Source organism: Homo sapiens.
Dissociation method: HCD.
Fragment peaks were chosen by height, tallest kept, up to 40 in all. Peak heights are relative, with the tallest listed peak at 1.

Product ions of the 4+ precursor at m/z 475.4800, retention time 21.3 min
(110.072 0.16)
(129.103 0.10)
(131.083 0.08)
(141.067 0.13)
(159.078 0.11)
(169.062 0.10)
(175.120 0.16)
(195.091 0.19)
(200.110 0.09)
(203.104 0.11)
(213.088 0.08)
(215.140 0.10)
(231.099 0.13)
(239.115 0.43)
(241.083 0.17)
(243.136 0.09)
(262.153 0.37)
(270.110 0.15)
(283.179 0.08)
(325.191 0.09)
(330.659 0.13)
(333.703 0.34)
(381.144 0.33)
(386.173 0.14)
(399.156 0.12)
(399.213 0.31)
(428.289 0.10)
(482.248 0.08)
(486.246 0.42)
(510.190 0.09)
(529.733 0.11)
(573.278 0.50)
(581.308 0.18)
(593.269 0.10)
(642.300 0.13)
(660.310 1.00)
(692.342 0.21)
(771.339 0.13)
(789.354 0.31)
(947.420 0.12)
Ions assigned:
ion	m/z
y(1) +R	175.120
y(2) +S	262.153
y(3) +H	399.213
y(3)^2+	200.110
y(4) +S	486.246
y(5) +S	573.278
y(6) +S	660.310
y(6)^2+	330.659
y(7) +E	789.354
y(9) +GT	947.420
b(2) +TH	239.115
b(5) +KDV	581.308
y(6)-H2O	642.300
y(7)-H2O	771.339
y(7)-H2O^2+	386.173
y(10)-H2O^2+	529.733
internal GT-CO	131.083
internal GT-H2O	141.067
internal GT	159.078
internal TE-CO	203.104
internal TE-H2O	213.088
internal LE-CO	215.140
internal TE	231.099
internal LE	243.136
imm. H	110.072
Plausible peptides:
1. THKDVLEEGTESSSHSR (confident)
Modified residues: none
Precursor mass error: +7.5 ppm
Backbone bonds with an ion: 10 of 16
Organism: Homo sapiens
Residues the ladder does not order: T1-H2, K3-V5, L6-E8, G9-T10